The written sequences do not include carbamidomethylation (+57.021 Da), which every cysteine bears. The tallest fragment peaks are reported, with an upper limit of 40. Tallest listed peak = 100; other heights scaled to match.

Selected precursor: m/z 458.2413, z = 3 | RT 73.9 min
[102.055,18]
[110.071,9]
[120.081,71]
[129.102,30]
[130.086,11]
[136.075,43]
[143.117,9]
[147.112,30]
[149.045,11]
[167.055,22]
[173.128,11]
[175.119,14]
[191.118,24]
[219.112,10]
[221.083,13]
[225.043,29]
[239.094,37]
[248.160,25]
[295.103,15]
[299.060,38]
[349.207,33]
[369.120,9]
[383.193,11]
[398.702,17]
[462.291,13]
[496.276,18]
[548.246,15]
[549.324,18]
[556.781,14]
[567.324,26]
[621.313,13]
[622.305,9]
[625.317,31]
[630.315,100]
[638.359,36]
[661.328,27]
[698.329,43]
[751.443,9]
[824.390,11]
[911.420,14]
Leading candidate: IFREDYSITTK
Confidence: firm, 99%
PTMs: none
Mass error: -1.0 ppm
Backbone bonds with an ion: 8 of 10
Observed mass: 1371.702 Da
Fragment matches:
| m/z | ion |
|---|---|
| 102.06 | immonium E |
| 120.08 | immonium F |
| 129.10 | y_1-H2O |
| 130.09 | y_1-NH3 |
| 136.08 | immonium Y |
| 147.11 | y_1 |
| 248.16 | y_2 |
| 349.21 | y_3 |
| 462.29 | y_4 |
| 548.25 | internal FRED |
| 549.32 | y_5 |
| 556.78 | y_9++ |
| 621.31 | y_10-H2O++ |
| 630.32 | y_10++ |
| 661.33 | b_5 |
| 824.39 | b_6 |
| 911.42 | b_7 |

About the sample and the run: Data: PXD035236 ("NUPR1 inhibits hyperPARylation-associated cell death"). Sample: Homo sapiens. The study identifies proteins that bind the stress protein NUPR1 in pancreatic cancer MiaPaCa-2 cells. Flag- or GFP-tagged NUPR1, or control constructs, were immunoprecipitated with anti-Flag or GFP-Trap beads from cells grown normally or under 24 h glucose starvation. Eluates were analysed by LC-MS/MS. Experimental condition: strain: MiaPaCa-2; material: cell lysate immunoprecipitate; genotype: Flag-NUPR1 overexpression; treatment: control (complete DMEM); time: 24 h; extract: anti-Flag immunoprecipitation. Enzyme: trypsin. The peptide ions were fragmented by HCD; the mass spectrometer was Q Exactive Plus.